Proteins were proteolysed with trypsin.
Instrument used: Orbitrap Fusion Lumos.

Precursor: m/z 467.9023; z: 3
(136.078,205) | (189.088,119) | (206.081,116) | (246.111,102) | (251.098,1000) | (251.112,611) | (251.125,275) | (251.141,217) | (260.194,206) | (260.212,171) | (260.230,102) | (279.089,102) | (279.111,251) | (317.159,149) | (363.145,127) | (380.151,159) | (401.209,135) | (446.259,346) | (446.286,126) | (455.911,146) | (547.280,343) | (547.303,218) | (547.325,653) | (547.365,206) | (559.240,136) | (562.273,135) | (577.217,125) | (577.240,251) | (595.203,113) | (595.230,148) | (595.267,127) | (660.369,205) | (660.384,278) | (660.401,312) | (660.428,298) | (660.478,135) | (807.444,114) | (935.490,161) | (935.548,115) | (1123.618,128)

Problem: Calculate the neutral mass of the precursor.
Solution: Multiplying (m/z − 1.00728) by 3 gives a neutral mass of 1400.685 Da.

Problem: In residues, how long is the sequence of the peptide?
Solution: Residue count: 13.

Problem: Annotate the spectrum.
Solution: 260.194: y2+, 446.259: y4+, 547.303: y5+, 660.401: y6+, 807.444: y7+, 935.490: y9+, 562.273: y11++, 279.089: b2+, 380.151: b3+, 595.230: b6+, 577.217: b6-H2O+, 251.098: a2+, 246.111: int. TSG, 136.078: imm Y

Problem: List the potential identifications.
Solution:
  DYTSGAM[+15.9949]LTGELK | near certain, 99%

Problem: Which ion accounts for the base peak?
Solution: What appears at m/z 251.098 is a2+, namely the first 2 residues (DY), charge 1+, minus CO.

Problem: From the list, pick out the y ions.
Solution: y2, y4, y5, y6, y7, y9 and y11.

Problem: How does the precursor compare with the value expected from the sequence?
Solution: With a calculated m/z of 467.8904, the error comes to +25.5 ppm.

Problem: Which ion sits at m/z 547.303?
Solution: For m/z 547.303, the assignment is y5+: the last 5 residues (TGELK), charge 1+.